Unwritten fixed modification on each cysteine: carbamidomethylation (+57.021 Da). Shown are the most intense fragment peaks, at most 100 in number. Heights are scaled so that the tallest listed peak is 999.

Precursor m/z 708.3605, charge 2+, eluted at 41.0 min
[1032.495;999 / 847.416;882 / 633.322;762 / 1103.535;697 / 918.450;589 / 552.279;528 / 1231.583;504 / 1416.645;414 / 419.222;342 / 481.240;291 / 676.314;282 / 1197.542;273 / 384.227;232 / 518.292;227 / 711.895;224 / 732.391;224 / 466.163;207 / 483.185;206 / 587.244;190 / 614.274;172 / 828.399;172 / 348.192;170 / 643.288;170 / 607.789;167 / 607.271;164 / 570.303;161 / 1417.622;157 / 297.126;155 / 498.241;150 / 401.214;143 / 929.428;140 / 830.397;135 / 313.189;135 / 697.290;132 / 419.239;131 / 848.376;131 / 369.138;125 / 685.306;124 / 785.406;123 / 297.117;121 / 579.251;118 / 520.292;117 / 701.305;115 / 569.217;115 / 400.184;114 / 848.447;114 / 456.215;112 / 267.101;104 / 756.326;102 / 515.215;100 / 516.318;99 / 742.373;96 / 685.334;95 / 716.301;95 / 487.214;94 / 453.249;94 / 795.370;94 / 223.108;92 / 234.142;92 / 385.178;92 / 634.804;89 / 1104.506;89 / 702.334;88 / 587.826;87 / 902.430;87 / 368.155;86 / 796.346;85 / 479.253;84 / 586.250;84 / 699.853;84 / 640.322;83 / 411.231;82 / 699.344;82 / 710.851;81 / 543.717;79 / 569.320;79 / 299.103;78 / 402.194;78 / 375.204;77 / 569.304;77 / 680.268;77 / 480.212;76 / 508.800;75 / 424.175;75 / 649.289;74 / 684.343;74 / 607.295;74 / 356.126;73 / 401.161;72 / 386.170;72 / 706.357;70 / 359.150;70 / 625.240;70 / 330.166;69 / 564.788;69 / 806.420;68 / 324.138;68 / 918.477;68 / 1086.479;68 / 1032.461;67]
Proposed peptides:
1) LAQANADVDVANSK (prob. 99%)
Formula: C58H98N18O23
Error: +0.9 ppm
Backbone bonds with an ion: 11 of 13
Protein: Protein lsd90 (lsd90, A9ZLL8)
Location: 264-277
Organism: Schizosaccharomyces pombe
Observed mass: 1414.706 Da
Annotation:
- 234.142: y2
- 313.189: b3
- 348.192: y3
- 384.227: b4
- 400.184: internal-NADV
- 401.214: y4-H2O
- 402.194: y4-NH3
- 419.222: y4
- 481.240: b5-NH3
- 518.292: y5
- 552.279: y11++
- 569.304: b6
- 607.295: y12-H2O++
- 607.789: y12-NH3++
- 633.322: y6
- 684.343: b7
- 699.344: prec-H2O++
- 699.853: prec-NH3++
- 732.391: y7
- 830.397: y8-NH3
- 847.416: y8
- 918.450: y9
- 1032.495: y10
- 1103.535: y11
- 1231.583: y12

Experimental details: Sampled organism(s): Schizosaccharomyces pombe 927. Recorded for this sample: material: mitochondria; extract: anti-cMyc immunoprecipitate. The proteins were cleaved with trypsin. The peptides were measured on timsTOF Pro.